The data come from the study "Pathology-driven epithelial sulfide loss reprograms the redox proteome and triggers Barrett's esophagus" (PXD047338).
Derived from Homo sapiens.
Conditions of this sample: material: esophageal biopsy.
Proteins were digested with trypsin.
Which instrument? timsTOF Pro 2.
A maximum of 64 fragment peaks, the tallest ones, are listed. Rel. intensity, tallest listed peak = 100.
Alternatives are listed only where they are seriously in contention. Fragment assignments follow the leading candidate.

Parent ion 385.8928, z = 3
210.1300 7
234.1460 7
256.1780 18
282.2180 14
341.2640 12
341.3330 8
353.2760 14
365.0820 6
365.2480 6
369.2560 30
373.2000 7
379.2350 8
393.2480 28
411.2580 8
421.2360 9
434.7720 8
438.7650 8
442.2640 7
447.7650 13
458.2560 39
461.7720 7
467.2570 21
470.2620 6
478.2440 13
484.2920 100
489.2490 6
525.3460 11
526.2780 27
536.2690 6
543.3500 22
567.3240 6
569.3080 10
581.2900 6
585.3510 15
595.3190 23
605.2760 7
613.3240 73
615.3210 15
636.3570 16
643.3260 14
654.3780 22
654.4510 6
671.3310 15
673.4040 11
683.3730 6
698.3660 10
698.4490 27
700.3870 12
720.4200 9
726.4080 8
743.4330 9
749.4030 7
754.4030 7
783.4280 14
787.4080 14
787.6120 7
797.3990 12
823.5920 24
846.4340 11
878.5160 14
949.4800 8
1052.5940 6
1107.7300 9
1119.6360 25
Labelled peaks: 234.1460 -> y2; 543.3500 -> y5; 787.4080 -> y7; 256.1780 -> b2; 369.2560 -> b3; 484.2920 -> b4; 613.3240 -> b5; 726.4080 -> b6; 461.7720 -> b8^2+; 525.3460 -> y5-H2O; 654.3780 -> y6-H2O; 467.2570 -> b4-NH3; 595.3190 -> b5-H2O; 341.2640 -> a3
Sequence: RVLDELT[-18.0106]LSK 85%
PTMs: dehydration on T7
Mass error: -8.1 ppm
Intensity explained: 39%
Bonds covered: 6 of 9
Source protein: Keratin, type I cytoskeletal 13 (KRT13, P13646)
Location: 213-222
Residues the ladder does not order: R1-V2, T7-L8, S9-K10